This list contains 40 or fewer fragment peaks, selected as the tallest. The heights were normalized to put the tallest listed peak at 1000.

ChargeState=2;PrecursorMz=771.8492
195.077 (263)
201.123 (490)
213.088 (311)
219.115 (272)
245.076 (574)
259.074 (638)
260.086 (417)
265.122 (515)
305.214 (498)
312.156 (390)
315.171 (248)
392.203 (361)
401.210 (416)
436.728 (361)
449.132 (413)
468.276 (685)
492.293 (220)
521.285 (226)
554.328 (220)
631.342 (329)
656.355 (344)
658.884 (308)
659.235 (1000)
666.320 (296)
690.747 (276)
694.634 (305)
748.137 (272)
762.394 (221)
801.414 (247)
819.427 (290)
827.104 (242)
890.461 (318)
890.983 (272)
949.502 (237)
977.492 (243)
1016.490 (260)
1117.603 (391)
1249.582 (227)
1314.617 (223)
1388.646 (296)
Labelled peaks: 201.123 -> y2-CH4SO; 260.086 -> int(SGD); 265.122 -> y2; 305.214 -> cleaved tag; 449.132 -> int(GDEM(ox)); 468.276 -> b1; 631.342 -> b2; 801.414 -> b4-H2O; 819.427 -> b4; 890.461 -> b5; 949.502 -> a6; 977.492 -> b6; 1016.490 -> b7-H2O
Rank 1: (tmtpro)-YYTSASGDEM(ox)V
Estimated probability: 99%
Runners-up: none close
Modifications: a TMTpro tag on the N-terminus and oxidation on M10 | Elemental formula: C60[13C]7H100N12[15N]2O25S | Calculated monoisotopic mass: 1541.6880 Da | Mass error: -2.7 ppm | Matched intensity: 35% | Bond coverage: 6 of 10 | Protein match: Heat shock protein HSP 90-alpha (HSP90AA1, P07900) | Position in protein: 465-475 | Taxon: Homo sapiens | Termini: one end was not made by the enzyme | Residues the ladder does not order: T3-S4, G7-E9, M10-V11

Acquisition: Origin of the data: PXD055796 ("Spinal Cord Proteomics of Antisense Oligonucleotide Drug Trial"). Sample origin: Homo sapiens. Conditions of this sample: run type: fraction series; material: spinal cord tissue; extract: high-pH reversed-phase peptide fraction; fraction: 43. Digestion: trypsin. Instrument and fragmentation method: Orbitrap Astral, HCD.